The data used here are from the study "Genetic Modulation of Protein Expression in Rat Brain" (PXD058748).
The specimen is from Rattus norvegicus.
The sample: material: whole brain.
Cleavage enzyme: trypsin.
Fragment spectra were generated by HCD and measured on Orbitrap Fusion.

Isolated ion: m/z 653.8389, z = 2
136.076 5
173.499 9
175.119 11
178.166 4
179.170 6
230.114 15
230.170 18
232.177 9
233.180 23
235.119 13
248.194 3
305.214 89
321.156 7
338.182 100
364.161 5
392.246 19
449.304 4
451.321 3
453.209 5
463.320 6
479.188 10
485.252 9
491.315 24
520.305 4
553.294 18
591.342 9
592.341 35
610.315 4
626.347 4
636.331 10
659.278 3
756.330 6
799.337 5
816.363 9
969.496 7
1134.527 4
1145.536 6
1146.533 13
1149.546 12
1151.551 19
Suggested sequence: [TMTpro]-SVPHEDYR
Certainty: very strong
Theoretical neutral mass: 1305.6638 Da
Matched intensity: 55%
Bonds covered: 5 of 7
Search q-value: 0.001
Observed mass: 1305.663 Da
Residues the ladder does not order: P3-E5
Interpreted peaks: imm(Y) (136.08), y1 (175.12), intact tag (305.21), y2-NH3 (321.16), y2 (338.18), int PHE (364.16), b1 (392.25), y3 (453.21), a2 (463.32), int PHED (479.19), b6^2 (485.25), b2 (491.32), y6-NH3 (799.34), y6 (816.36), b6 (969.50)